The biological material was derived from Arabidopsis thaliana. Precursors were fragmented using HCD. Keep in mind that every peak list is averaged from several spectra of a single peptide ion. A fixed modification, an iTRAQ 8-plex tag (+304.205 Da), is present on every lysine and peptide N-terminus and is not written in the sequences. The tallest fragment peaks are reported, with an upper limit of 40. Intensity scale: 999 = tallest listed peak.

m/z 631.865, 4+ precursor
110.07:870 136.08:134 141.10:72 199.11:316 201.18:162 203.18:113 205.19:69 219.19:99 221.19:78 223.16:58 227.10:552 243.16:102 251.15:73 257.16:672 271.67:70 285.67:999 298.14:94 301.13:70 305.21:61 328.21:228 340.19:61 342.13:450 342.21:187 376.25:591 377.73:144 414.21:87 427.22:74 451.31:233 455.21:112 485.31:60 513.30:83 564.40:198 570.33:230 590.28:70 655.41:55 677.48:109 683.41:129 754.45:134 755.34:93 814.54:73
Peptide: AHGLAPEIPEDLYHLIK (prob. 0.99)
Modifications: only the fixed ones
Ions assigned: Imm-H = 110.07, Imm-Y = 136.08, int. PE-CO = 199.11, int. HL-CO = 223.16, int. PE = 227.10, int. HL = 251.15, b2²⁺ = 257.16, b3²⁺ = 285.67, int. APE = 298.14, int. YH = 301.13, intact tag = 305.21, int. PEI = 340.19, int. PED = 342.13, b4²⁺ = 342.21, b1 = 376.25, b5²⁺ = 377.73, int. LYH = 414.21, y1 = 451.31, int. IPED = 455.21, a2 = 485.31, b2 = 513.30, y2 = 564.40, b3 = 570.33, a4 = 655.41, y3 = 677.48, b4 = 683.41, b5 = 754.45, int. PEDLYH = 755.34, y4 = 814.54